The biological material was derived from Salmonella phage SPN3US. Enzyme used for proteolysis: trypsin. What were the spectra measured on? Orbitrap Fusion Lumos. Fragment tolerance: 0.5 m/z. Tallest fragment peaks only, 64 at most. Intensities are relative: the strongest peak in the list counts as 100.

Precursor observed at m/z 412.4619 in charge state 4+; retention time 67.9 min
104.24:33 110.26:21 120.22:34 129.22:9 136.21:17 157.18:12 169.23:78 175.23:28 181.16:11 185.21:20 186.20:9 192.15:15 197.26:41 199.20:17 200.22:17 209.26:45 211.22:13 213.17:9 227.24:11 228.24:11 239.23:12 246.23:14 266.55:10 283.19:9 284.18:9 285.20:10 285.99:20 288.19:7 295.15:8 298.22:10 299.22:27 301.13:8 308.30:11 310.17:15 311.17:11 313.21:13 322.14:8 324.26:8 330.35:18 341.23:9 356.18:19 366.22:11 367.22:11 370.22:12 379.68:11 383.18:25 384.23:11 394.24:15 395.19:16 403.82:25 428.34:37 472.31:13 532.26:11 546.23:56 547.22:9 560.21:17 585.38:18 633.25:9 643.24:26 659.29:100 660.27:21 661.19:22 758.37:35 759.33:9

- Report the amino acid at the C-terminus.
  R, arginine.

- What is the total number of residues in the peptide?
  It has 14 residues.

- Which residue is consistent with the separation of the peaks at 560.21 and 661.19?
  With a residue mass of 101.05, threonine (T) matches the gap of 100.98.

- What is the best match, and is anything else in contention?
  AHFGFTMPVLYHAR (secure)

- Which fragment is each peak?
  120.22 Imm-F
175.23 y1+
246.23 y2+
356.18 b3+
383.18 y3+
395.19 b4-H2O+
428.34 y7++
532.26 a5+
546.23 y4+
547.22 y4+ isotope
560.21 b5+
633.25 a6+ or b11++
643.24 b6-H2O+
659.29 y5+
660.27 y5+ isotope
661.19 b6+
758.37 y6+
759.33 y6+ isotope